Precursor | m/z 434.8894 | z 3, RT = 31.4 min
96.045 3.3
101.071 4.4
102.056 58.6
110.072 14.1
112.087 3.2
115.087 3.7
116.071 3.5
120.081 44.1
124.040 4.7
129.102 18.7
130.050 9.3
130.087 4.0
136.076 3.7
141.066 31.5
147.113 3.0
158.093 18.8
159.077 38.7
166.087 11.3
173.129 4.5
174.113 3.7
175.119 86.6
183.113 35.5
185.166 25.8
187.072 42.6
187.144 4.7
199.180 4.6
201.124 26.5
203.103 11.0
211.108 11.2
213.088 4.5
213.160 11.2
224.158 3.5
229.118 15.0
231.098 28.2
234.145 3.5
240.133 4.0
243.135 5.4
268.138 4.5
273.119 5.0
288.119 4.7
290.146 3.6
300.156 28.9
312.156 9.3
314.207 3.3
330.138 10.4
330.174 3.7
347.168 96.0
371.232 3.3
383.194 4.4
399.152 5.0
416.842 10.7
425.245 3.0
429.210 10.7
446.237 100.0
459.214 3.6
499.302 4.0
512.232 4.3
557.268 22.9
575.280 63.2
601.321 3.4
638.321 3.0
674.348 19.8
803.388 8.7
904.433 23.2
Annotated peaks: {"y1 +R": 175.119, "y2 +D": 290.146, "y3 +G": 347.168, "y4 +V": 446.237, "y5 +E": 575.280, "y6 +V": 674.348, "y7 +E": 803.388, "y8 +T": 904.433, "b2 +GE": 187.072, "b3 +L": 300.156, "y1-NH3": 158.093, "y2-NH3": 273.119, "y3-NH3": 330.138, "y5-H2O": 557.268, "a2": 159.077, "p-NH3+++": 429.210, "int VT-CO": 173.129, "int VT-H2O": 183.113, "int LV-CO": 185.166, "int VT": 201.124, "int TE-CO": 203.103, "int EV-H2O": 211.108, "int TE-H2O": 213.088, "int LV": 213.160, "int EV": 229.118, "int TE": 231.098, "int EL": 243.135, "int LVT": 314.207, "imm(E)": 102.056, "imm(R-NH3)": 112.087}
ID: GELVTEVEVGDR [confident]
Matched intensity: 77%
Measured neutral mass: 1301.646 Da
Residues the ladder does not order: G1-E2

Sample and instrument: The specimen is from Sordaria macrospora. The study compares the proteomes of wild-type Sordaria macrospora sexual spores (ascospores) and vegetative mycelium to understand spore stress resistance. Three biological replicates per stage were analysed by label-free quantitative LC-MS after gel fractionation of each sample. Recorded for this sample: genotype: wild type; medium: SWG medium. Cleavage enzyme: trypsin. The mass spectrometer used was Q Exactive HF, with HCD as the fragmentation method.